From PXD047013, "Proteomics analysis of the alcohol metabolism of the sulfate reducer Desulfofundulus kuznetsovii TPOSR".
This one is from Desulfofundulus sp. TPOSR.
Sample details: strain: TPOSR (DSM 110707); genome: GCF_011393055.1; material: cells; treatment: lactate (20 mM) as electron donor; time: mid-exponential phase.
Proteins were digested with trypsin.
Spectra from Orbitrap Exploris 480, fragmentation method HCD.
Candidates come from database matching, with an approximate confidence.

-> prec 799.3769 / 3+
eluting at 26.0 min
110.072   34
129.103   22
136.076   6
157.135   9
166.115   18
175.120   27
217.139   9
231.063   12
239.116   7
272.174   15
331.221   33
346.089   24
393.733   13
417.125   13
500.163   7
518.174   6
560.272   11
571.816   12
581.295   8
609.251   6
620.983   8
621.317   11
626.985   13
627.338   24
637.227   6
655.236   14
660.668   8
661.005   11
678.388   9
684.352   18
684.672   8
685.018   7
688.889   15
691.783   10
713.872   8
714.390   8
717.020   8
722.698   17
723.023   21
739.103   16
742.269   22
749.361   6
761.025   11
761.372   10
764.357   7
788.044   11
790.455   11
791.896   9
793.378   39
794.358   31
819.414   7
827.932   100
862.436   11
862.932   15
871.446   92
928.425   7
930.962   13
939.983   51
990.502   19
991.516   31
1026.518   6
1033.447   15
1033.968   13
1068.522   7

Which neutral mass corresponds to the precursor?
The calculation (m/z − 1.00728) × 3 returns 2395.109 Da.

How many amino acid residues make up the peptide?
21 residues in total.

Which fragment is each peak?
110.072 Imm-H, 166.115 y(2)++, 175.120 y(1), 231.063 b(2), 239.116 internal TH, 331.221 y(2), 346.089 b(3), 393.733 y(7)++, 417.125 b(4), 500.163 b(5)-H2O, 518.174 b(5), 571.816 y(10)++, 637.227 b(6)-H2O, 655.236 b(6), 684.352 y(18)+++, 691.783 b(12)++, 742.269 b(7), 793.378 parent-H2O+++, 819.414 y(14)-NH3++, 827.932 y(14)++, 862.436 y(15)-H2O++, 862.932 y(15)-NH3++, 871.446 y(15)++, 930.962 y(16)-H2O++, 939.983 y(16)++, 990.502 y(17)++, 1033.447 b(19)++

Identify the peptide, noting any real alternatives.
DDDATHSPMFHQVEGLAVDRR - very strong